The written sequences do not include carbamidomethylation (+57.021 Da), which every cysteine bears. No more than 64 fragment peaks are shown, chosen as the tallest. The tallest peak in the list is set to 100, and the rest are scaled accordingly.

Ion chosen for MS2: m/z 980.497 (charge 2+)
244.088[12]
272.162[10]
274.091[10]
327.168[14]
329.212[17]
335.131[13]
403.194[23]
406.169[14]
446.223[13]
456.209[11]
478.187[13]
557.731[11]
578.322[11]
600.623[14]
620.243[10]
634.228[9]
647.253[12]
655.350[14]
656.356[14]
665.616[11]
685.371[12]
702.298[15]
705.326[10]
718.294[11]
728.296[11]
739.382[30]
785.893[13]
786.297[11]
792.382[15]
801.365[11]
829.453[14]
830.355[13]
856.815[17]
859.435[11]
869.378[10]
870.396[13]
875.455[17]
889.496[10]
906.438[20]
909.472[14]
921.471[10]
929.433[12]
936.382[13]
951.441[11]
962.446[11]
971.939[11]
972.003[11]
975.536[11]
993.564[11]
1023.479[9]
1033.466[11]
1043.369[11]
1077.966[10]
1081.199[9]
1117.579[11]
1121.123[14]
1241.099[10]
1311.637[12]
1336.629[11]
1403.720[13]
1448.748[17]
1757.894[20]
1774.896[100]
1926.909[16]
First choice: ANPTQLNTVEFLWDPSK (confidence 0.90)
Share of listed intensity explained: 24%; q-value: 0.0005; Protein's organism: Mus musculus; Measured neutral mass: 1958.979 Da; Order not shown by the fragments: A1-N2, P3-Q5, L6-N7, T8-W13, D14-K17
Interpreted peaks: 1774.896 y15, 739.382 b7, 1757.894 y15-NH3, 1448.748 y12, 327.168 int PTQ, 446.223 y4, 1311.637 b12-NH3, 921.471 b9-H2O

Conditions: Source organism: Mus musculus. Conditions of this sample: material: sperm from caudal epididymis; time: 8 weeks old; multiplexed genotypes: Tmem232 knockout and wild type. Proteolysis was carried out with trypsin. Mass spectrometer used: timsTOF Pro. The software merged each recognised isotope cluster into one peak at charge 1.